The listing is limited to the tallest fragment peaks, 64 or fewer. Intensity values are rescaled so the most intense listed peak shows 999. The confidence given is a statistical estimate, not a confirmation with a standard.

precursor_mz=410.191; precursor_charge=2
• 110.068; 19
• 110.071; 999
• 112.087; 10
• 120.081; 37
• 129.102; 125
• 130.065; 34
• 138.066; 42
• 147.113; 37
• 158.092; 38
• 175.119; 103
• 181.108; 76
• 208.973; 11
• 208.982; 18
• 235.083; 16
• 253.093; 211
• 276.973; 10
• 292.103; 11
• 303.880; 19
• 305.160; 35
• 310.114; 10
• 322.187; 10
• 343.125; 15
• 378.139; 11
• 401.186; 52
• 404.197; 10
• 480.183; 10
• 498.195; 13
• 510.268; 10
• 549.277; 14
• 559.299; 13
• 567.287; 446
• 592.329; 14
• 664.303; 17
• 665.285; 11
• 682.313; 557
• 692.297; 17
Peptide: HDGSTFR
Assignment confidence: 99%
Alternative assignments: none in contention
Modifications: none; Matched intensity: 85%; Protein match: Superkiller complex protein 2 (SKIC2, Q15477); Position in protein: 684-690; Organism: Homo sapiens; Observed mass: 818.367 Da; Order not shown by the fragments: S4-T5
Peak labels: imm H 110.071, imm R-NH3 112.087, imm F 120.081, y1-NH3 158.092, y1 175.119, b2-H2O 235.083, b2 253.093, b3-H2O 292.103, y2-NH3 305.160, b3 310.114, y2 322.187, precursor-H2O++ 401.186, b5-H2O 480.183, b5 498.195, y4 510.268, y5-H2O 549.277, y5 567.287, y6-H2O 664.303, y6-NH3 665.285, y6 682.313

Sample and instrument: organism=Homo sapiens. Recorded for this sample: material: right atrium biopsy; clinical group: mitral valve regurgitation; fraction: 8. The peptides result from digestion with trypsin. Instrument used: Q Exactive. Fragmentation used: HCD.